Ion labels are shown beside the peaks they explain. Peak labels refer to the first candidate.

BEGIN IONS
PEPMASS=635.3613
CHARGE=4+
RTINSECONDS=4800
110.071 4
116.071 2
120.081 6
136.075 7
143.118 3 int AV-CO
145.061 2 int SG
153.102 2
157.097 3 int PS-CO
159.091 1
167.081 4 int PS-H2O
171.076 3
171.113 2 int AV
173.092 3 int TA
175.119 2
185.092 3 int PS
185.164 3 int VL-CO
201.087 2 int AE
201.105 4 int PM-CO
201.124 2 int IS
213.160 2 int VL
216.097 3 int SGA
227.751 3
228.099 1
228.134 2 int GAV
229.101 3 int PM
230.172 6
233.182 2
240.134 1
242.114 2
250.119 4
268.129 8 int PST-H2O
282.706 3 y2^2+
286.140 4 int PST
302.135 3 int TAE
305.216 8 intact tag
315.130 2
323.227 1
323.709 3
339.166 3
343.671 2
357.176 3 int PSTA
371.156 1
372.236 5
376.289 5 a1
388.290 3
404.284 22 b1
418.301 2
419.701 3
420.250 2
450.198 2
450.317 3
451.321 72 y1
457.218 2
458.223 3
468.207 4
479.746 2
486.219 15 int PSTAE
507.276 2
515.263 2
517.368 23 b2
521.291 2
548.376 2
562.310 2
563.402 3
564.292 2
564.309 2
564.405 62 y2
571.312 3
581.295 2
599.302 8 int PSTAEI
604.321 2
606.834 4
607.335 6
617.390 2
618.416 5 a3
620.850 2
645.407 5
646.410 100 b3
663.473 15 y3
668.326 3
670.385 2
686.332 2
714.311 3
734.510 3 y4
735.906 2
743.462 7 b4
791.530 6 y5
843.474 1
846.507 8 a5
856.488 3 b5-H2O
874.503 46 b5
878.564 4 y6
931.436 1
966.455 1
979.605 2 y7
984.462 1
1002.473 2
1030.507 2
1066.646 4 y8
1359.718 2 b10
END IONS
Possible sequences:
1) (+304.21)-VLEPMPSTAEISTSGAVLK(+304.21) | secure, 99%
Mods: a TMTpro tag on the N-terminus and a TMTpro tag on K19
Theoretical neutral mass: 2537.4272 Da
Precursor mass error: -4.4 ppm
Explained intensity: 75%
Cleavages seen: 14 of 18
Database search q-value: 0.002
Source protein: Contactin-1 (CNTN1, Q12860)
Location: 278-296
Protein's organism: Homo sapiens
Observed mass: 2537.416 Da
Residues whose order the peaks leave open: P6-E10

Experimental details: Sample from Homo sapiens. The sample: material: cells. Proteins were subjected to digestion with trypsin. Fragmentation technique: HCD.